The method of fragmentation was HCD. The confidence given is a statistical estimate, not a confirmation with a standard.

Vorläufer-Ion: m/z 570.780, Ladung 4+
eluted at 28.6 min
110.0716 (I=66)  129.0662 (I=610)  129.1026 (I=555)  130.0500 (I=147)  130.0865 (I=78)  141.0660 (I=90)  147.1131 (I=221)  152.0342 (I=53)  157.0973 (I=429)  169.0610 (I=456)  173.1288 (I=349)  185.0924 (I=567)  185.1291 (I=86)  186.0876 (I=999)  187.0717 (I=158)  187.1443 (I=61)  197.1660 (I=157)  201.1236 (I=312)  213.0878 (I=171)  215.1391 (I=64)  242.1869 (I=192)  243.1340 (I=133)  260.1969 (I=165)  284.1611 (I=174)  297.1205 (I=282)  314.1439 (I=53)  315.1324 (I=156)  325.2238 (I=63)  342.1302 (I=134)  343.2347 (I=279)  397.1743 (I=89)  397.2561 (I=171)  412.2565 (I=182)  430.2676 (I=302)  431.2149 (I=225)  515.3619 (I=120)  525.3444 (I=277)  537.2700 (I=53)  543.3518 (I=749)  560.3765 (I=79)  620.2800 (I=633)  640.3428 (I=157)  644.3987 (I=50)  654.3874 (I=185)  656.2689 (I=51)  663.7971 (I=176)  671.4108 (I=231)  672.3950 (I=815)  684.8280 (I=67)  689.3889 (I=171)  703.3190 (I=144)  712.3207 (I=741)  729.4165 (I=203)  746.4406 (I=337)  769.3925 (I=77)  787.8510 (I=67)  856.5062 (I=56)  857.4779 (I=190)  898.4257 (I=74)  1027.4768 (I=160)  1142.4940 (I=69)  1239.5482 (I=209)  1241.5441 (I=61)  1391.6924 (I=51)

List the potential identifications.
KITSLQ[Deamidated]GQPSPDEEENEHLK
Probability: 95%

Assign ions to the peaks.
- imm(H), 110.0716
- y1-H2O, 129.1026
- y1-NH3, 130.0865
- y1, 147.1131
- internal PS-CO, 157.0973
- internal SL-CO, 173.1288
- internal PS, 185.0924
- internal GQ, 186.0876
- internal Q[Deamidated]G, 187.0717
- internal IT-CO, 187.1443
- internal SL, 201.1236
- internal PD, 213.0878
- internal IT, 215.1391
- b2, 242.1869
- internal LQ[Deamidated], 243.1340
- y2, 260.1969
- internal Q[Deamidated]GQ, 315.1324
- b3-H2O, 325.2238
- internal PDE, 342.1302
- b3, 343.2347
- internal PSPD, 397.1743
- y3, 397.2561
- b4-H2O, 412.2565
- b4, 430.2676
- internal TSLQ[Deamidated], 431.2149
- b5-H2O, 525.3444
- b5, 543.3518
- y10^2, 620.2800
- y5, 640.3428
- a6, 644.3987
- b6-H2O, 654.3874
- y11^2, 663.7971
- b6, 672.3950
- y12-H2O^2, 703.3190
- y12^2, 712.3207
- b7, 729.4165
- y6, 769.3925
- b8, 857.4779
- y7, 898.4257
- y8, 1027.4768
- y9, 1142.4940
- y10, 1239.5482

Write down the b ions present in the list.
b2, b3, b4, b5, b6, b7 and b8.

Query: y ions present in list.
y1, y2, y3, y5, y6, y7, y8, y9, y10, y11 and y12.

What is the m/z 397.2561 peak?
mz=397.2561; ion=y3; description=the last 3 residues (HLK), charge 1+

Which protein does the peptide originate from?
Cerebellar degeneration-related protein 2 (CDR2, Q01850), residues 180 to 199.